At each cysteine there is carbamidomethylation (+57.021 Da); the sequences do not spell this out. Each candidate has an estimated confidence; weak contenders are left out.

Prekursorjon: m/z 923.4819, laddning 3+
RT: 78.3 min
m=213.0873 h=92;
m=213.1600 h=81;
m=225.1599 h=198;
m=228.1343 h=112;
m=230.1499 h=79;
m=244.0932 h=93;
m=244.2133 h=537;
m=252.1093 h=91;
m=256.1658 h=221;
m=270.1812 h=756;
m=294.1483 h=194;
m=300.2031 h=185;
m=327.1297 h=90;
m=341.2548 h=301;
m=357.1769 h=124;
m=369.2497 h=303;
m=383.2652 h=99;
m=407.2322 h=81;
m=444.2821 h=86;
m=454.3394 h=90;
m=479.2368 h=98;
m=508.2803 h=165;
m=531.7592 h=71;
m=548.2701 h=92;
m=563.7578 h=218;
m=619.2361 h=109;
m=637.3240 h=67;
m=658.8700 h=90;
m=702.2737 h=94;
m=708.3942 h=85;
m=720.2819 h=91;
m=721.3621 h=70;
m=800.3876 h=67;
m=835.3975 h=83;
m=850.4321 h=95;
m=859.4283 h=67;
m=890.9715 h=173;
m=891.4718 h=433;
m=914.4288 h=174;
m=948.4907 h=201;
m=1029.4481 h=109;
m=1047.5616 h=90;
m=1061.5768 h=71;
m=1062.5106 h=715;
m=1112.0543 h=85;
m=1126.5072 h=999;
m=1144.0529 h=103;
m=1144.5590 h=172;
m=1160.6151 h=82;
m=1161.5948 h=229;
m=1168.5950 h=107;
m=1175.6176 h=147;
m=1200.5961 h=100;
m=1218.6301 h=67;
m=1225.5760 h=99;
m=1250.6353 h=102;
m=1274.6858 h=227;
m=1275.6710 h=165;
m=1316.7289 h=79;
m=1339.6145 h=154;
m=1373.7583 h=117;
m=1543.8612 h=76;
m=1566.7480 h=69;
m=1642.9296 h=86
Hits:
#1 LGVVLNELLNHNINVPDNYETLM[+15.9949]K (prob. 0.99)
Formula: C122H198N32O39S
Precursor mass error: +0.9 ppm
Cleavages seen: 15 of 23
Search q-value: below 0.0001
Source protein: Uncharacterized protein (EHI_182570, C4LV38)
Protein positions: 470-493
Measured neutral mass: 2767.424 Da
Annotation: y2-CH4SO = 230.1499, int. GVV = 256.1658, b3 = 270.1812, y2 = 294.1483, int. PDN = 327.1297, a4 = 341.2548, int. LNE = 357.1769, b4 = 369.2497, y3 = 407.2322, y4-CH4SO = 444.2821, int. LNHN = 479.2368, y4 = 508.2803, y9-CH4SO 2+ = 531.7592, y9 2+ = 563.7578, int. PDNYE = 619.2361, y5 = 637.3240, b12 2+ = 658.8700, b7-NH3 = 708.3942, int. PDNYET = 720.2819, y6 = 800.3876, y7-CH4SO = 850.4321, y7 = 914.4288, y8 = 1029.4481, y9-CH4SO = 1062.5106, y19-CH4SO 2+ = 1112.0543, y9 = 1126.5072, y19 2+ = 1144.0529, y19 2+ isotope = 1144.5590, y20-CH4SO 2+ = 1168.5950, y20 2+ = 1200.5961, y10 = 1225.5760, b12 = 1316.7289, y11 = 1339.6145, b14 = 1543.8612, y13 = 1566.7480, b15 = 1642.9296

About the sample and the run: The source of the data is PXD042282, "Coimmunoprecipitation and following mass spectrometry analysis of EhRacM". Derived from Entamoeba histolytica HM-1:IMSS. Recorded for this sample: strain: HM-1:IMSS; material: trophozoites; genotype: empty vector (pEhEx-HA mock); treatment: DSP crosslinking; medium: BIS medium; extract: anti-HA co-immunoprecipitation eluate. Protein digestion was performed with trypsin. Instrument used: Orbitrap Fusion Lumos.